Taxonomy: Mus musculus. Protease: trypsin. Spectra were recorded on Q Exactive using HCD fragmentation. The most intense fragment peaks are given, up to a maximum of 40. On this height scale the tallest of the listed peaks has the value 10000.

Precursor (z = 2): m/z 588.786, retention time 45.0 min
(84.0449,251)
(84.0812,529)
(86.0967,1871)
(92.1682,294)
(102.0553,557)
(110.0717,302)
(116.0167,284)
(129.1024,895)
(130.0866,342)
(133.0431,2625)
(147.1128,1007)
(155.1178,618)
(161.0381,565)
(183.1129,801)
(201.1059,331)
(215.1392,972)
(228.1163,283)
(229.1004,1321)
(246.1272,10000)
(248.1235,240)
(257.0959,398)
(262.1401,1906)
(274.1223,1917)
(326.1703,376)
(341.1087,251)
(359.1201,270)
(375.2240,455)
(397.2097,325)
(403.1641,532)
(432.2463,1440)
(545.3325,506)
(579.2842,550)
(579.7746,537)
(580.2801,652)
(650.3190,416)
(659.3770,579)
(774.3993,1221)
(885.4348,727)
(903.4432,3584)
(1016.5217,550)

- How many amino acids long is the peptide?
  Number of residues: 10.

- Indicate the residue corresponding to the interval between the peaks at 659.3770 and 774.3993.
  The interval measures 115.0223 and matches aspartate (D), residue mass 115.0269.

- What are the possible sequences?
  C[Carbamidomethyl]LEDNLGIDK
Posterior probability: 99%

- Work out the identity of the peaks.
  246.1272 a2, 903.4432 y8, 133.0431 a1, 274.1223 b2, 262.1401 y2, 86.0967 imm L/I, 432.2463 y4, 774.3993 y7, 147.1128 y1, 129.1024 y1-18, 885.4348 y8-18, 580.2801 parent-18^2 M+1, 659.3770 y6, 102.0553 imm E, 1016.5217 y9, 579.7746 parent-18^2, 403.1641 b3, 84.0812 imm K-17, 545.3325 y5, 375.2240 y3, 130.0866 y1-17, 359.1201 int(EDN), 341.1087 int(EDN-18), 84.0449 imm E-18

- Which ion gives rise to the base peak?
  m/z 246.1272 = a2; the first 2 residues (CL), charge 1+, minus CO.

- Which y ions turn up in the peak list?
  y1, y2, y3, y4, y5, y6, y7, y8 and y9.